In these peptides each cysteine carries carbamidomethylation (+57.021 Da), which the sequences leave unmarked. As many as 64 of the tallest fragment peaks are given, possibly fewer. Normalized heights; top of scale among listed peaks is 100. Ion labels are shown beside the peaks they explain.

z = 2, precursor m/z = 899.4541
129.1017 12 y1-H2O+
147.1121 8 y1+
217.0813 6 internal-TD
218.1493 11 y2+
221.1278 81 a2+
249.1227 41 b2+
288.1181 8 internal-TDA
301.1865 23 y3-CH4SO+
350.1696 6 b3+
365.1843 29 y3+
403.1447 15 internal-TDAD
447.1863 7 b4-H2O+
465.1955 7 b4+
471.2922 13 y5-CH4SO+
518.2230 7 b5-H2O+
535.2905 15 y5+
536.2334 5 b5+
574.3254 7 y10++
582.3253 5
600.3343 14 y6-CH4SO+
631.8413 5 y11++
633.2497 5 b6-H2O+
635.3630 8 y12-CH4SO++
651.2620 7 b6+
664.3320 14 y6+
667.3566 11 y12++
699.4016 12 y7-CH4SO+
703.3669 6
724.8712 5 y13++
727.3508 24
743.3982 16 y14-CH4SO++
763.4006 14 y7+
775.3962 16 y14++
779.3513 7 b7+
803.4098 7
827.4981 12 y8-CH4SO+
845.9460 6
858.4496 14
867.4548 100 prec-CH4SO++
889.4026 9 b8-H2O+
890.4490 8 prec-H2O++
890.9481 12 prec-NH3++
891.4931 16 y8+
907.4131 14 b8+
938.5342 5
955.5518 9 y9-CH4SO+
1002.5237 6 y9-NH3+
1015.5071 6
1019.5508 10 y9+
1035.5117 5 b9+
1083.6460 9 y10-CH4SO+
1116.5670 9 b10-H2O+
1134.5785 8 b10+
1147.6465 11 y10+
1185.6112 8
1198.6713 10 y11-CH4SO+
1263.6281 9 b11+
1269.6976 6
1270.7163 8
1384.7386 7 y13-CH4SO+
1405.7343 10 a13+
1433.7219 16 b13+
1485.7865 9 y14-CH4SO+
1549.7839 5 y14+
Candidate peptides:
#1 TFTDADKQKVEGIM[+15.9949]AK (confident, 99%)
Chemical formula: C77H128N20O27S; Monoisotopic mass: 1796.8979 Da; Precursor mass error: -2.3 ppm; Share of listed intensity explained: 89%; Bond coverage: 13 of 15; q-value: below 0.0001; Precursor neutral mass: 1796.894 Da; Order not shown by the fragments: T1-F2, G12-I13

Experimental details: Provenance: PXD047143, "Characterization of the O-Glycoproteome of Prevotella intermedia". The sample was obtained from Prevotella intermedia ATCC 25611 = DSM 20706. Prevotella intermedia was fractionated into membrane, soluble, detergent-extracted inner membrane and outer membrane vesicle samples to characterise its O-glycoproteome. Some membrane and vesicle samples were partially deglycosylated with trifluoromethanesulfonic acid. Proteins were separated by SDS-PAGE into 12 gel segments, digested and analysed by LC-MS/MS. Recorded for this sample: strain: ATCC 25611. The protease here was trypsin. The instrument in this experiment was Orbitrap Fusion Lumos.